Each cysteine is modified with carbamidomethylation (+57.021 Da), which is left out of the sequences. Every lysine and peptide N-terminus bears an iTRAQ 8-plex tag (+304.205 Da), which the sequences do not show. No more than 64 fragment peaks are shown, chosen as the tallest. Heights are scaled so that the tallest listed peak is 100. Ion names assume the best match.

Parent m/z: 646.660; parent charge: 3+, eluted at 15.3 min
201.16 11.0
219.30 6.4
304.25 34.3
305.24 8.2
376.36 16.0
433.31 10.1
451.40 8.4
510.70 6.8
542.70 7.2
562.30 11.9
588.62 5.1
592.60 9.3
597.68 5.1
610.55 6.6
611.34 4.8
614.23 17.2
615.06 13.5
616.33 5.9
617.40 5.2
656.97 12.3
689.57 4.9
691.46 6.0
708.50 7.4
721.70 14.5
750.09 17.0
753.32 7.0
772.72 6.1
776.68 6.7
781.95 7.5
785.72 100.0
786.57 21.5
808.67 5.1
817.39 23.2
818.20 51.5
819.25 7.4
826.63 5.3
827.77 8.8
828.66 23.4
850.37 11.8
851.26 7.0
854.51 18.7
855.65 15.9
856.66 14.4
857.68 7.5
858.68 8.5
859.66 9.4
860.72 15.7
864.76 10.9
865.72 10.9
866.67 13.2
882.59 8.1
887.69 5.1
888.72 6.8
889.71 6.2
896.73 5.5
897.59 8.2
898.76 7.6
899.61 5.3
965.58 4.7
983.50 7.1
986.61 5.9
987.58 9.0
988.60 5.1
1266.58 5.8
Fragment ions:
- 818.20: b8 2+
- 304.25: y2
- 854.51: y6
- 376.36: b1
- 562.30: y4
- 433.31: y3
- 882.59: b9 2+
- 781.95: y9 2+
- 708.50: y8 2+
- 983.50: y7
- 691.46: y5
Sequence: AM(+15.99)KEYEEEER (99%)
Formula: C68[13C]14H132N20[15N]2O29S | Bonds covered: 9 of 9 | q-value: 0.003 | Neutral mass: 1936.958 Da

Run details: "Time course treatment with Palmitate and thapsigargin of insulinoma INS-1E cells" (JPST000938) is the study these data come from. Species: Rattus rattus. Recorded for this sample: material: INS-1E insulinoma cells; strain: INS-1E. The protease used was trypsin. Recorded with CID fragmentation (instrument: LTQ Orbitrap Velos). Fragment tolerance: 0.5 m/z.